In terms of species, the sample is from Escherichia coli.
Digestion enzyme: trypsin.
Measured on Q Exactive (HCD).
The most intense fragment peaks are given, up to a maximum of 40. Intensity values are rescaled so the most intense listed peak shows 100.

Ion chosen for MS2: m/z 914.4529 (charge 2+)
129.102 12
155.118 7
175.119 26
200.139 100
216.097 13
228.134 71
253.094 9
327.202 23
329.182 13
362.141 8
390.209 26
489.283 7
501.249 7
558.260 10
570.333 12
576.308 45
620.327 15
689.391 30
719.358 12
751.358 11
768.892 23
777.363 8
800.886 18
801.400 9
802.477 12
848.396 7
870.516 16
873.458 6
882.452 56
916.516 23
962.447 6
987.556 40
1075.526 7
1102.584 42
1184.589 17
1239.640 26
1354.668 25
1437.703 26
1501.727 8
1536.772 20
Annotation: 175.119 = y1 +R; 390.209 = y3 +SQ; 576.308 = y5 +SV; 689.391 = y6 +I; 802.477 = y7 +I; 916.516 = y8 +N; 987.556 = y9 +A; 1102.584 = y10 +D; 1239.640 = y11 +H; 620.327 = y11²⁺; 1354.668 = y12 +D; 751.358 = y13²⁺ +M[Oxidation]; 800.886 = y14²⁺ +V; 228.134 = b2 +[Carbamidomethyl]-AV; 327.202 = b3 +V; 1437.703 = y13-CH4SO; 719.358 = y13-CH4SO²⁺; 1536.772 = y14-CH4SO; 768.892 = y14-CH4SO²⁺; 200.139 = a2; 882.452 = prec-CH4SO²⁺; 216.097 = internal-SQ; 253.094 = internal-DH
Shortlist:
  [Carbamidomethyl]-AVVM[Oxidation]DHDANIISVSQR, probability 0.70